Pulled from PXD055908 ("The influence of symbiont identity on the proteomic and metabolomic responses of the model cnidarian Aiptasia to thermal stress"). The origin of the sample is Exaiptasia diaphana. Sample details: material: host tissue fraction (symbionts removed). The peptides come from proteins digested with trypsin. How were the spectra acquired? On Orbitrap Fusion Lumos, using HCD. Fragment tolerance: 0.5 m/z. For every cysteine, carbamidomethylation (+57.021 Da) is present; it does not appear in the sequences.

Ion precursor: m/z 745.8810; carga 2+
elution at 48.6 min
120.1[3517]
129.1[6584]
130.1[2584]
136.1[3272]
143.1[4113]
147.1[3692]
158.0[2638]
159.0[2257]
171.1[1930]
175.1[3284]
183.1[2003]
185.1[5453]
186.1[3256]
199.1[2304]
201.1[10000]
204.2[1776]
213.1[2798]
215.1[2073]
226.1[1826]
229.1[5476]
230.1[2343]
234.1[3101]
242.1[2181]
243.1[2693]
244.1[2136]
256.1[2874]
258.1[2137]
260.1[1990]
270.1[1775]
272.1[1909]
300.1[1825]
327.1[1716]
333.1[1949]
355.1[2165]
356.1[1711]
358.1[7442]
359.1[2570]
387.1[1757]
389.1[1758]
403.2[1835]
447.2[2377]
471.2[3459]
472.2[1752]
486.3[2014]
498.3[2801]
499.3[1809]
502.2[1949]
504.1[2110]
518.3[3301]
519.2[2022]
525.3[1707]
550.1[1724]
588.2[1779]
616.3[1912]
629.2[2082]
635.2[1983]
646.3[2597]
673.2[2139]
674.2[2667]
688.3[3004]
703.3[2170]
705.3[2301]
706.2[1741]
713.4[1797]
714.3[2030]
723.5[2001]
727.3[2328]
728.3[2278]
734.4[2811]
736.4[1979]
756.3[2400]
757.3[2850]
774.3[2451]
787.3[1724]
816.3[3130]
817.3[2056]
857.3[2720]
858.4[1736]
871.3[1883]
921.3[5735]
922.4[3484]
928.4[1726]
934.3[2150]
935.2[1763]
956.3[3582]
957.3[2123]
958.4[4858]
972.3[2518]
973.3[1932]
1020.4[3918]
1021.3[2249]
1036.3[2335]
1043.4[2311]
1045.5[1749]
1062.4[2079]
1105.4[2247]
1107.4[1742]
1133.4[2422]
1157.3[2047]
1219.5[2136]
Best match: DIELVM[+15.9949]QQANVSK
Conf.: 99%
Other contenders: n/a
Modified residues: oxidation on M6; Error: +1.9 ppm; Matched intensity: 29%; Bonds covered: 12 of 12; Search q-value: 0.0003; Protein match: NAC-A/B domain-containing protein (A0A913XP15); Residues: 173-185; Stretches of unproven order: none
Assignments: [(129.1, "y1-H2O+"), (147.1, "y1+"), (201.1, "a2+"), (229.1, "b2+"), (234.1, "y2+"), (333.1, "y3+"), (358.1, "b3+"), (359.1, "b3+ isotope"), (447.2, "y4+"), (471.2, "b4+"), (518.3, "y5+"), (646.3, "y6+"), (688.3, "y12++"), (774.3, "y7+"), (921.3, "y8+"), (922.4, "y8+ isotope"), (1020.4, "y9+"), (1021.3, "y9+ isotope"), (1133.4, "y10+")]